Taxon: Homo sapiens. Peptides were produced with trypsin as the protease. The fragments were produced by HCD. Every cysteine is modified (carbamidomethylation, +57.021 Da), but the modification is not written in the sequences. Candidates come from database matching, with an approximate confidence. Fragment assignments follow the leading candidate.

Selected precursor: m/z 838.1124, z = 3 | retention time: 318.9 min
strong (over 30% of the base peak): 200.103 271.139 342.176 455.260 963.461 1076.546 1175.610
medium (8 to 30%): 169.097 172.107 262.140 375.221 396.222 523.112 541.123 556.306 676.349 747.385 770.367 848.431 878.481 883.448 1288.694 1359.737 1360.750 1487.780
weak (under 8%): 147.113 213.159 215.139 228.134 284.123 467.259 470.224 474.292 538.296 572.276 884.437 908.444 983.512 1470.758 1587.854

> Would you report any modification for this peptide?
Yes. What should be reported: carbamylation on the N-terminus.

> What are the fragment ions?
147.11 y1+ | 169.10 int(PA) | 172.11 a2+ | 200.10 b2+ | 213.16 int(IV) | 215.14 int(LT) | 228.13 int(VQ) | 262.14 y2+ | 271.14 b3+ | 284.12 int(DPA) | 342.18 b4+ | 375.22 y3+ | 396.22 int(PAVQ) | 455.26 b5+ | 467.26 int(PAVQA) | 474.29 y4+ | 538.30 b6-H2O+ | 556.31 b6+ | 676.35 y6+ | 747.39 y7+ | 848.43 y8+ | 908.44 b10-H2O+ | 963.46 y9+ | 1076.55 y10+ | 1175.61 y11+ | 1288.69 y12+ | 1359.74 y13+ | 1360.75 y13+ 13C | 1470.76 y14-NH3+ | 1487.78 y14+

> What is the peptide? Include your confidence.
(+43.01)-GVAALTSDPAVQAIVLDTASDVLDK
ID confidence: firm, 99%

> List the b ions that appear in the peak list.
b2, b3, b4, b5 and b6.

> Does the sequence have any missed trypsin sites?
Zero missed sites.

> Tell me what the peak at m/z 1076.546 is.
The ion y10+ gives the peak at m/z 1076.546; it corresponds to the last 10 residues (LDTASDVLDK), charge 1+.